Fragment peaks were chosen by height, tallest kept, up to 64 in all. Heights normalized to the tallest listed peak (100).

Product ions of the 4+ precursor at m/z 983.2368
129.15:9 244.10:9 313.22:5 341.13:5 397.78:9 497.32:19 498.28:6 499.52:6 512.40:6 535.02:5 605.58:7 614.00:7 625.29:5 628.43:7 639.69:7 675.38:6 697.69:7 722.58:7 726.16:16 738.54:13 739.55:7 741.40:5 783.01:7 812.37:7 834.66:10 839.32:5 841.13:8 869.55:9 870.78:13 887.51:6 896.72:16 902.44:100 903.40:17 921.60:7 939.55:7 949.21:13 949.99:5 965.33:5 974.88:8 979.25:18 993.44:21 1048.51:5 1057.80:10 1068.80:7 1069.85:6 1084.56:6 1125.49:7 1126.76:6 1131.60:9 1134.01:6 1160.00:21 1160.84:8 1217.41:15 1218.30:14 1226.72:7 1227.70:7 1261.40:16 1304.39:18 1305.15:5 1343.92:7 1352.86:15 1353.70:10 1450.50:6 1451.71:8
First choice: KLVGVQIMQAGTPSSNGFEGSLYN(deam)PNDGKTYSGSVTPK (confidence 45%) / KLVGVQIMQAGTPSSNGFEGSLYNPN(deam)DGKTYSGSVTPK (confidence 30%) / KLVGVQIMQAGTPSSN(deam)GFEGSLYNPNDGKTYSGSVTPK (confidence 5%)
Positional isomers that this scan does not fully resolve.
Protein's organism: Methylorubrum extorquens
Explained peaks under the best match:
| m/z | ion |
|---|---|
| 244.10 | y2 |
| 675.38 | y7 |
| 939.55 | y9 |
| 1353.70 | y13 |
| 726.16 | y14(2+) |
| 993.44 | y19(2+) |
| 1057.80 | y20(2+) |
| 1131.60 | y21(2+) |
| 1160.00 | y22(2+) |
| 1217.41 | y23(2+) |
| 1304.39 | y25(2+) |
| 1352.86 | y26(2+) |
| 902.44 | y26(3+) |
| 341.13 | b3 |
| 497.32 | b5 |
| 625.29 | b6 |
| 738.54 | b7 |
| 869.55 | b8 |
| 499.52 | b9(2+) |
| 1226.72 | b12 |
| 614.00 | b12(2+) |
| 129.15 | y1-H2O |
| 498.28 | b5+i |
| 739.55 | b7+i |

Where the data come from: Species of origin: Methylorubrum extorquens PA1. Sample conditions: strain: PA1; material: bacterial cells; setting: in planta (Arabidopsis thaliana phyllosphere). The peptides come from proteins digested with trypsin. Which instrument and fragmentation? Orbitrap Fusion and HCD. Fragment masses are of low resolution, good to about 0.5 m/z.